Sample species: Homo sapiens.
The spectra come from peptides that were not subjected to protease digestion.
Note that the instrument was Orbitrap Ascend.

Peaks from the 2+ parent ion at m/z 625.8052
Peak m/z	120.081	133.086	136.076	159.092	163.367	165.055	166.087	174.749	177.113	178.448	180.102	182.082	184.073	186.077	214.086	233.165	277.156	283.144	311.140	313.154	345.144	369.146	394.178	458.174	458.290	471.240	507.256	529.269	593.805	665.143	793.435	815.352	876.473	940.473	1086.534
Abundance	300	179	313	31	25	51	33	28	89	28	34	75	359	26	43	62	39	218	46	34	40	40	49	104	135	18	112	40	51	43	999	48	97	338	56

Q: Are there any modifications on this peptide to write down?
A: Yes. Modification(s): oxidation on M3.

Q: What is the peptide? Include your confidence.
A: {"YFM[+15.9949]PNRLFF": "fairly confident"}

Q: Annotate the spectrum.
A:
y(1): 166.09
y(2): 313.15
y(6): 793.44
y(7): 940.47
b(2): 311.14
b(3): 458.17
y(7)-CH4SO: 876.47
b(3)-CH4SO: 394.18
a(2): 283.14
parent-CH4SO^2: 593.81
Imm-F: 120.08
Imm-Y: 136.08

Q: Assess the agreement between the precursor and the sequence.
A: The calculated m/z equals 625.8050; accordingly, the error equals +0.4 ppm.

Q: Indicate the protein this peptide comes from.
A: Sodium/hydrogen exchanger 3 (SLC9A3, P48764), residues 129 to 137.

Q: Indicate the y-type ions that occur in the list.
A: y1, y2, y6 and y7.